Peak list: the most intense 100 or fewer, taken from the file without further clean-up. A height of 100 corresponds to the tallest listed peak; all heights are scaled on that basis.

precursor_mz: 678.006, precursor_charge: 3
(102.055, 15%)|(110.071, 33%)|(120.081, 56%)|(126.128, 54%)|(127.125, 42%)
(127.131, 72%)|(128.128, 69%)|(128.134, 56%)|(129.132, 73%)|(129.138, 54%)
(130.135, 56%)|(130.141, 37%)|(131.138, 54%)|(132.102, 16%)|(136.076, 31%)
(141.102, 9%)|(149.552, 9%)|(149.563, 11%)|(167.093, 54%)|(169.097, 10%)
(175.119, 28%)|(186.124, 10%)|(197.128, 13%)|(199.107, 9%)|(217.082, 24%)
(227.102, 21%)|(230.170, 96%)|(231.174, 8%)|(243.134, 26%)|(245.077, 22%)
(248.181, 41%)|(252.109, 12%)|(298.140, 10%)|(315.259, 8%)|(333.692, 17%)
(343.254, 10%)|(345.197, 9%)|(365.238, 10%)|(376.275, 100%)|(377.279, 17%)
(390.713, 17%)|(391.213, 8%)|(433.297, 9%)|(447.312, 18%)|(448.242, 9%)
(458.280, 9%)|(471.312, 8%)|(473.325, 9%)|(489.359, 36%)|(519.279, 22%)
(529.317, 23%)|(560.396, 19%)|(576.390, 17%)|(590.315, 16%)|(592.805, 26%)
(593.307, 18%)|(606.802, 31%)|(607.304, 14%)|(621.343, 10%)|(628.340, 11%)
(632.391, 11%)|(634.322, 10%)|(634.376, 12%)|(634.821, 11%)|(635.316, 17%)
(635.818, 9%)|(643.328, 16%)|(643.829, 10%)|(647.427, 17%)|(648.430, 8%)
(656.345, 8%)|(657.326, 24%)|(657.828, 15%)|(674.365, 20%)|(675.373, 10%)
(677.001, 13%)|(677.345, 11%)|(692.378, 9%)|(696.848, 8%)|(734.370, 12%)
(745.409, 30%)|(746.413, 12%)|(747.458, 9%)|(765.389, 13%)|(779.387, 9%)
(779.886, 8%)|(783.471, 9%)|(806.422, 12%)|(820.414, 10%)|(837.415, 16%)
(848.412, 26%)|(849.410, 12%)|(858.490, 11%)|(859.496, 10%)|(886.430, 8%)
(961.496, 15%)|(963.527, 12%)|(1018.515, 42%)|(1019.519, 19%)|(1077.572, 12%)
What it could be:
#1 (tmt)-SMAASGNLGH(cam)TPFVDEL - strong
Theoretical neutral mass: 2030.9934 Da | Explained intensity: 53% | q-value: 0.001 | Measured neutral mass: 2030.996 Da | Residues the ladder does not order: S1-M2, S5-G6, P12-F13, V14-D15
Ions assigned: y1 = 132.102 | y7 = 820.414 | y10 2+ = 592.805 | b2 = 448.242 | b3 = 519.279 | b4 = 590.315 | b6 = 734.370 | b7 = 848.412 | b8 = 961.496 | b9 = 1018.515 | b10 2+ = 606.802 | b11 2+ = 657.326 | b13 2+ = 779.387 | b15 2+ = 886.430 | y2-H2O = 243.134 | b12-H2O 2+ = 696.848 | imm E = 102.055 | imm H = 110.071 | imm F = 120.081 | cleaved tag = 230.170 | reporter = 126.128 | reporter = 127.125 | reporter = 127.131 | reporter = 128.128 | reporter = 128.134 | reporter = 129.132 | reporter = 129.138 | reporter = 130.135 | reporter = 130.141 | reporter = 131.138 | cleaved tag isotope = 231.174 | y10 2+ isotope = 593.307 | b10 2+ isotope = 607.304 | b11 2+ isotope = 657.828 | b13 2+ isotope = 779.886 | b7 isotope = 849.410 | b9 isotope = 1019.519

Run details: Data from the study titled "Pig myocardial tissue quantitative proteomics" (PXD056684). Sample species: Sus scrofa domesticus. Experimental condition: strain: Large White; material: myocardial tissue. The protein sample was treated with trypsin for digestion. For these measurements the instrument was Orbitrap Fusion and fragmentation was done by HCD.